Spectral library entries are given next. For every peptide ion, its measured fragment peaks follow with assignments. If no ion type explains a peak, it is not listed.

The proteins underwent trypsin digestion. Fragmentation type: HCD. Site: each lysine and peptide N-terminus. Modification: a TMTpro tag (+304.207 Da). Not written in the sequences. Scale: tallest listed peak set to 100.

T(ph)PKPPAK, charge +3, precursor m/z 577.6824
305.212	12	tag ion
310.207	3	y(3)++
358.733	11	y(4)++
451.317	14	y(1)+
459.304	14	b(3)-H3PO4++
486.225	7	b(1)+
508.292	31	b(3)++
522.354	5	y(2)+
545.023	100	p-H3PO4+++
571.678	7	p-H2O+++
619.407	14	y(3)+
623.409	75	y(6)++
716.458	86	y(4)+
917.600	3	b(3)-H3PO4+
1015.576	3	b(3)+
Confidence: 85%
Runners-up: T(ph)PKPAPK [10%]

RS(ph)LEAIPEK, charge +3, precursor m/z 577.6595
199.107	2	internal PE-CO
227.101	2	internal PE
231.160	2	b(1)++
265.671	6	b(2)-H3PO4++
305.213	9	tag ion
314.659	8	b(2)++
322.212	11	b(3)-H3PO4++
339.209	21	y(3)++
386.734	7	b(4)-H3PO4++
422.252	13	b(5)-H3PO4++
435.722	35	b(4)++
451.318	27	y(1)+
462.235	3	b(5)-H2O++
471.240	54	b(5)++
478.794	12	b(6)-H3PO4++
518.777	2	b(6)-H2O++
527.782	32	b(6)++
530.334	2	b(2)-H3PO4+
545.000	38	p-H3PO4+++
562.349	5	y(2)-H2O+
571.656	2	p-H2O+++
580.360	18	y(2)+
640.829	2	b(8)++
677.412	100	y(3)+
772.460	2	b(4)-H3PO4+
790.495	8	y(4)+
843.496	5	b(5)-H3PO4+
861.529	5	y(5)+
870.436	2	b(4)+
941.472	5	b(5)+
956.580	9	b(6)-H3PO4+
990.574	2	y(6)+
1026.560	3	a(6)+
1054.556	7	b(6)+
Confidence: 99%

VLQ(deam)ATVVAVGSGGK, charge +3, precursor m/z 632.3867
143.117	7	internal VA-CO
171.112	7	internal VA
199.143	5	internal VV
201.121	3	internal TV
270.179	3	internal VVA
305.212	11	tag ion
346.204	7	y(5)-H2O++
376.287	3	a(1)+
404.280	12	b(1)+
451.317	40	y(1)+
508.338	40	y(2)+
517.363	11	b(2)+
565.360	69	y(3)+
626.713	4	p-NH3+++
646.405	17	b(3)+
652.391	43	y(4)+
691.401	11	y(5)-H2O+
709.412	100	y(5)+
717.442	23	b(4)+
790.467	6	y(6)-H2O+
800.478	58	b(5)-H2O+
808.479	19	y(6)+
818.489	51	b(5)+
861.503	5	y(7)-H2O+
879.516	10	y(7)+
899.545	23	b(6)-H2O+
917.557	42	b(6)+
1016.625	14	b(7)+
1087.661	9	b(8)+
1088.663	12	b(8)+ iso1
Confidence: 99%